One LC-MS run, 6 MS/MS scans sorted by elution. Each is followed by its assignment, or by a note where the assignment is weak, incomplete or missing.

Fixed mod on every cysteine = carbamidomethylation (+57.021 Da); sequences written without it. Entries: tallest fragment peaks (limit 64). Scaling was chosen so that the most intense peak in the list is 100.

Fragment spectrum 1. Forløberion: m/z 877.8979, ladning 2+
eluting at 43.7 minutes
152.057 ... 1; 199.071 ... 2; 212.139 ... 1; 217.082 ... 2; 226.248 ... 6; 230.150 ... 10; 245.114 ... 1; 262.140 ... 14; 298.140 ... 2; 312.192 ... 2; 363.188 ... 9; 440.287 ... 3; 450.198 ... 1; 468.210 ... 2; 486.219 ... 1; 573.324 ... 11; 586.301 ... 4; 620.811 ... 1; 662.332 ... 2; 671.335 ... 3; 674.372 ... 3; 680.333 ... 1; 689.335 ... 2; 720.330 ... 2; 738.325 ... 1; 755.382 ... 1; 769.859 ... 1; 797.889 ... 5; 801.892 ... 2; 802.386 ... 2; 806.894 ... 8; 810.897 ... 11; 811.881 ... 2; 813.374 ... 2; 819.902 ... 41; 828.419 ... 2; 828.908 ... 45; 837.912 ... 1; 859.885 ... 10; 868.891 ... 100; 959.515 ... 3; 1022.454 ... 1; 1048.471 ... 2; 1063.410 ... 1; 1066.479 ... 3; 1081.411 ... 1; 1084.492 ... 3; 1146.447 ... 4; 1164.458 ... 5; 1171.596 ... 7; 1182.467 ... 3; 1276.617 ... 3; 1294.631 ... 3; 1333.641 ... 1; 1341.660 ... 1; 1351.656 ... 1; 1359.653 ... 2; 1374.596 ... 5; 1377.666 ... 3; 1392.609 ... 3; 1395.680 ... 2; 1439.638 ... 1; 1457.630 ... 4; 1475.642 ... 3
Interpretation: ESVTS[Phospho]PDRETPLTKD
P(correct): 0.95
Calculated monoisotopic mass: 1753.7771 Da | Error: +2.3 ppm | Bonds covered: 9 of 14
Fragment annotation: 199.071 -> b2-H2O; 212.139 -> internal TK-H2O; 217.082 -> b2; 230.150 -> internal TK; 245.114 -> y2-NH3; 262.140 -> y2; 298.140 -> b3-H2O; 312.192 -> internal TPL; 363.188 -> y3; 440.287 -> internal PLTK; 486.219 -> b5-H3PO4; 573.324 -> y5; 586.301 -> y10++; 620.811 -> y11-H3PO4++; 671.335 -> y12-H3PO4++; 674.372 -> y6; 720.330 -> y12++; 738.325 -> b13-H2O++; 769.859 -> y13++; 813.374 -> y14++; 828.908 -> parent-H3PO4++; 868.891 -> parent-H2O++; 959.515 -> y8; 1063.410 -> b9-H2O; 1081.411 -> b9; 1084.492 -> b10-H3PO4; 1164.458 -> b10-H2O; 1171.596 -> y10; 1182.467 -> b10; 1294.631 -> b12-H3PO4; 1341.660 -> y12-H3PO4; 1374.596 -> b12-H2O; 1392.609 -> b12; 1395.680 -> b13-H3PO4; 1439.638 -> y12; 1475.642 -> b13-H2O

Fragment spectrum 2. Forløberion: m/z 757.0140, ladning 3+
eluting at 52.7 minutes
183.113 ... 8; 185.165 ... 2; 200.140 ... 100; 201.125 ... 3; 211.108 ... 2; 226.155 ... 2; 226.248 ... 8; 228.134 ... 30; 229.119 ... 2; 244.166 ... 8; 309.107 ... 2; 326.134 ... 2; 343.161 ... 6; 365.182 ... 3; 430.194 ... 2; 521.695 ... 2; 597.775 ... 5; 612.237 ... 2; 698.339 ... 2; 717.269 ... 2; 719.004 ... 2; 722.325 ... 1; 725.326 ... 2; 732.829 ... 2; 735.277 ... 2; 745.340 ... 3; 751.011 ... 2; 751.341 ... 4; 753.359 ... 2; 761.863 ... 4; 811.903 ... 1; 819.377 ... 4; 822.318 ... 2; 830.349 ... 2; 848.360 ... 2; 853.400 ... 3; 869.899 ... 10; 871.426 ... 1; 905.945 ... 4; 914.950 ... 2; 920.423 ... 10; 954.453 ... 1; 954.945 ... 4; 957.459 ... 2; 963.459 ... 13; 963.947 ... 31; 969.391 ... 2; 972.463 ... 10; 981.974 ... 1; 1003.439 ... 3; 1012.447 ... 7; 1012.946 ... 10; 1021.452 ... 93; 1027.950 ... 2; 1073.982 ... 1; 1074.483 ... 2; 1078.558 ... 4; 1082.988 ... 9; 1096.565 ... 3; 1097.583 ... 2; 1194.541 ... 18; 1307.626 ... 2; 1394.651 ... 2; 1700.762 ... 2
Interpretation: NIDSTTDQSLPKDEINSS[Phospho]PK
P(correct): 0.85
Other contenders: NIDSTTDQSLPKDEINS[Phospho]SPK (0.15)
Calculated monoisotopic mass: 2268.0159 Da | Error: +1.9 ppm | Bonds covered: 14 of 19 | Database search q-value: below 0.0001
Fragment annotation for the leading candidate: 183.113 -> internal SL-H2O; 200.140 -> a2; 201.125 -> internal SL; 211.108 -> b2-NH3; 226.155 -> y2-H2O; 228.134 -> b2; 229.119 -> internal ID; 244.166 -> y2; 326.134 -> b3-NH3; 343.161 -> b3; 430.194 -> b4; 597.775 -> y10++; 612.237 -> y5; 719.004 -> y19+++; 725.326 -> y6; 751.011 -> parent-H2O+++; 751.341 -> parent-NH3+++; 761.863 -> y13++; 819.377 -> y14++; 869.899 -> y15++; 914.950 -> y17-H3PO4++; 920.423 -> y16++; 963.947 -> y17++; 969.391 -> y8; 972.463 -> y18-H3PO4++; 1012.447 -> y18-H2O++; 1012.946 -> y18-NH3++; 1021.452 -> y18++; 1096.565 -> y10-H3PO4; 1194.541 -> y10; 1307.626 -> y11; 1394.651 -> y12

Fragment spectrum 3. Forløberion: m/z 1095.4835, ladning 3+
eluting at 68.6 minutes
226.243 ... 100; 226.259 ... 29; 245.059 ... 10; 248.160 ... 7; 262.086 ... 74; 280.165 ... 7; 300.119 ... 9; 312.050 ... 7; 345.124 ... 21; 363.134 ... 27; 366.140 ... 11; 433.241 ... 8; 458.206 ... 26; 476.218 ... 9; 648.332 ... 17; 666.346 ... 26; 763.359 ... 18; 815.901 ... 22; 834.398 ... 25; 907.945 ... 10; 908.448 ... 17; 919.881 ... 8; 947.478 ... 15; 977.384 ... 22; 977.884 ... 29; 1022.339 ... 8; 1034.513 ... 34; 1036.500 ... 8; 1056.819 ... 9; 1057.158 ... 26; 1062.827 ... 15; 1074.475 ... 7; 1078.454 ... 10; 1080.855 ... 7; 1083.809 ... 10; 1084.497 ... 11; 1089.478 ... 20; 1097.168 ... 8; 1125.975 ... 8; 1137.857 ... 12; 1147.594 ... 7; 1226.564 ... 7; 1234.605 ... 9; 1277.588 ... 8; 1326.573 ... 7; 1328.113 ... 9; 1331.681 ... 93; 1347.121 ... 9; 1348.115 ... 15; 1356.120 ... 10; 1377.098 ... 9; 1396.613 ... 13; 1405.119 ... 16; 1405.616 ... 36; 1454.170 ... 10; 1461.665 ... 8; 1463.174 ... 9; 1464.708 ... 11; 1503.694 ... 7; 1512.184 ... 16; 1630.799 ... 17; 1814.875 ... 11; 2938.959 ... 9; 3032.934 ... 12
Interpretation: NM[Oxidation]TLGTTS[Phospho]SQSHEPSPSDPSLSLADNTNATK
P(correct): 0.50
Other contenders: NM[Oxidation]TLGTTSS[Phospho]QSHEPSPSDPSLSLADNTNATK (0.35); NM[Oxidation]TLGTTSSQS[Phospho]HEPSPSDPSLSLADNTNATK (0.10)
Fragment annotation for the leading candidate: 245.059 -> b2-NH3; 248.160 -> y2; 262.086 -> b2; 300.119 -> internal PSD; 345.124 -> b3-H2O; 363.134 -> b3; 433.241 -> y4; 458.206 -> b4-H2O; 476.218 -> b4; 648.332 -> y6; 666.346 -> y13++; 763.359 -> y7; 815.901 -> y16++; 834.398 -> y8; 907.945 -> y18++; 908.448 -> y18++ 13C; 947.478 -> y9; 977.384 -> b18++; 977.884 -> b18++ 13C; 1034.513 -> y10; 1062.827 -> parent-H3PO4+++; 1084.497 -> y21++; 1089.478 -> parent-H2O+++; 1125.975 -> b21++; 1147.594 -> y11; 1226.564 -> y24-H3PO4++; 1331.681 -> y13; 1356.120 -> y27-H3PO4++; 1396.613 -> y27-NH3++; 1405.119 -> y27++; 1405.616 -> y27++ 13C; 1461.665 -> y28++; 1463.174 -> y29-H3PO4++; 1512.184 -> y29++; 1630.799 -> y16; 1814.875 -> y18

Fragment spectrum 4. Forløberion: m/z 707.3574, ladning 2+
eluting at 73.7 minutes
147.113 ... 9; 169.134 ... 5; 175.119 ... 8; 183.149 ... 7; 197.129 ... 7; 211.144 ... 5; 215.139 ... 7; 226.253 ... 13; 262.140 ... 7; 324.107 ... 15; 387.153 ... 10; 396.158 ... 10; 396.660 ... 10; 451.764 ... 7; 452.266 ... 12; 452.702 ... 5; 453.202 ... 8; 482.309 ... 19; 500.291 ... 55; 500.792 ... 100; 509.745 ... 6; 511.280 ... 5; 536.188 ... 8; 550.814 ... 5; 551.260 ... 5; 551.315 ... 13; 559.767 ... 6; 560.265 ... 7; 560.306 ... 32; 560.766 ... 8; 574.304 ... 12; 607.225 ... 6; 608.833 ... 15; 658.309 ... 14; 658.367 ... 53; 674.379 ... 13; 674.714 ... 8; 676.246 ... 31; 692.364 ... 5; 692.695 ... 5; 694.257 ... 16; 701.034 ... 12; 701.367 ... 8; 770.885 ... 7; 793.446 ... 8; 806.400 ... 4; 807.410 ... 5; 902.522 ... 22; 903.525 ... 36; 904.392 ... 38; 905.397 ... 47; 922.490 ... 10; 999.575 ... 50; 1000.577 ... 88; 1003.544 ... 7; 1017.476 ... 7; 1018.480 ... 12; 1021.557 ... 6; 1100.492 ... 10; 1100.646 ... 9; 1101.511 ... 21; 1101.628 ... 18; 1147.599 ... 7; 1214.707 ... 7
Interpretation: VPS[Phospho]KEFLSALDK
P(correct): 0.90
Calculated monoisotopic mass: 1412.6952 Da | Error: +3.5 ppm | Bonds covered: 5 of 11 | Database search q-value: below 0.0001
Fragment annotation: 147.113 -> y1; 169.134 -> a2; 197.129 -> b2; 262.140 -> y2; 560.306 -> y10-H3PO4++; 608.833 -> y11-H3PO4++; 658.367 -> parent-H3PO4++; 793.446 -> y7; 922.490 -> y8

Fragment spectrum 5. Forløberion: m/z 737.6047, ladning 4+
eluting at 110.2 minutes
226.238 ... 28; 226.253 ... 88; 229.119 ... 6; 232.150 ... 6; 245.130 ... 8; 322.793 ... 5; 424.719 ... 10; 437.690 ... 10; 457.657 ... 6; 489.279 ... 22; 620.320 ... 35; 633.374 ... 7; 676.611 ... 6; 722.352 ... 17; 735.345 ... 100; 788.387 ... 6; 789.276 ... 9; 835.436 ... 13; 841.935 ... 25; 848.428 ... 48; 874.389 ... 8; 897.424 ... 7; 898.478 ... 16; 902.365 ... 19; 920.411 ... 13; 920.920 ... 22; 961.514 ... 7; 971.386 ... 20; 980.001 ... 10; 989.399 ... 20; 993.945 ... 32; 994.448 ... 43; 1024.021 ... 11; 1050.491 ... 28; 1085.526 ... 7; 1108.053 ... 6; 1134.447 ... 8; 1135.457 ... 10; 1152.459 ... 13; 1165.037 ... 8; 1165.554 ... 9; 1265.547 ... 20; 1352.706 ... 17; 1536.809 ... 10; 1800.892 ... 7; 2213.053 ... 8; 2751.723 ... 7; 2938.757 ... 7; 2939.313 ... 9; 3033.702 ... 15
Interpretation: SGGHDYDGLSYISDKPFFILDMSNIR
P(correct): 0.90
Calculated monoisotopic mass: 2946.3858 Da | Error: +1.3 ppm | Bonds covered: 12 of 25 | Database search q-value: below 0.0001
Fragment annotation: 229.119 -> internal LD; 245.130 -> internal PF; 424.719 -> y7++; 489.279 -> y4; 620.320 -> y5; 735.345 -> y6; 789.276 -> b8; 841.935 -> y14++; 848.428 -> y7; 898.478 -> y15++; 902.365 -> b9; 920.411 -> b17++; 920.920 -> b17++ 13C; 961.514 -> y8; 971.386 -> b10-H2O; 980.001 -> y16++; 989.399 -> b10; 993.945 -> b18++; 994.448 -> b18++ 13C; 1050.491 -> b19++; 1134.447 -> b11-H2O; 1135.457 -> b11-H2O 13C; 1152.459 -> b11; 1265.547 -> b12; 1352.706 -> y11; 2213.053 -> b20

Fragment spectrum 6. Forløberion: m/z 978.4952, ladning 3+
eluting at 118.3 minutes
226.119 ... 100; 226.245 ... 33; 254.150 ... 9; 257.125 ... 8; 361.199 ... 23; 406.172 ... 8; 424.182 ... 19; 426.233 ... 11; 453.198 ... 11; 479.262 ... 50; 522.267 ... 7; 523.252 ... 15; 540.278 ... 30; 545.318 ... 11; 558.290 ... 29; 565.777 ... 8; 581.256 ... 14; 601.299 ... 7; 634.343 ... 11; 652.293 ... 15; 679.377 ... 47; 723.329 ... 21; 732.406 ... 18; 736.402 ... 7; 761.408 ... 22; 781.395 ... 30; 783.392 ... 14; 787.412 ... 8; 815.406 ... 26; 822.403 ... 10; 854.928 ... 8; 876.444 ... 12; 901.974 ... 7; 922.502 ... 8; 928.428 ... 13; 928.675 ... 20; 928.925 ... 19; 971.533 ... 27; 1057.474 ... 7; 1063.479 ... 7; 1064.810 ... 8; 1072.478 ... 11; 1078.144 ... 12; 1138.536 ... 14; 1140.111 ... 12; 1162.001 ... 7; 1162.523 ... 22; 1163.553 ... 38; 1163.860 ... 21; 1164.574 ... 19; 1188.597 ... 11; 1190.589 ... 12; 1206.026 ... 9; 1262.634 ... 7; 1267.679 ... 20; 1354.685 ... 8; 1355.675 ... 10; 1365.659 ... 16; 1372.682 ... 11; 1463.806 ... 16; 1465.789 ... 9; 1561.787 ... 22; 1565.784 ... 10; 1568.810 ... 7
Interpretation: QQTTVPVSVGGGNFPVGGLS[Phospho]PLSEAIWR
P(correct): 0.90
Calculated monoisotopic mass: 2932.4484 Da | Error: +5.2 ppm | Bonds covered: 9 of 27 | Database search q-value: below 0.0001 | Taxon: Arabidopsis thaliana
Fragment annotation: 254.150 -> internal PVG; 257.125 -> b2; 361.199 -> y2; 540.278 -> b5-H2O; 545.318 -> y4; 558.290 -> b5; 634.343 -> y12-H3PO4++; 732.406 -> y14-H3PO4++; 736.402 -> b7-H2O; 781.395 -> y14++; 854.928 -> y15++; 922.502 -> b9-H2O; 971.533 -> y8; 1138.536 -> y9; 1188.597 -> y23++; 1267.679 -> y12-H3PO4; 1354.685 -> b14-H2O; 1365.659 -> y12; 1372.682 -> b14; 1463.806 -> y14-H3PO4; 1561.787 -> y14; 1568.810 -> b16

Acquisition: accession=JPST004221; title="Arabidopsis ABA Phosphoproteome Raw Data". Origin (species): Arabidopsis thaliana. The study tracks how the Arabidopsis phosphoproteome responds to abscisic acid over time in shoots and roots. Two-week-old wild-type Col-0 seedlings were treated with 50 µM ABA for 0, 15, 30 and 90 min, with three independent biological replicates per condition. The sample: strain: Col-0; genotype: wild type; material: shoot; treatment: abscisic acid (ABA); dose: 50 µM; time: 90 min; extract: phosphopeptide enrichment (HAMMOC). The sample was digested using trypsin. Instrument used: Q Exactive. Fragmentation used: HCD.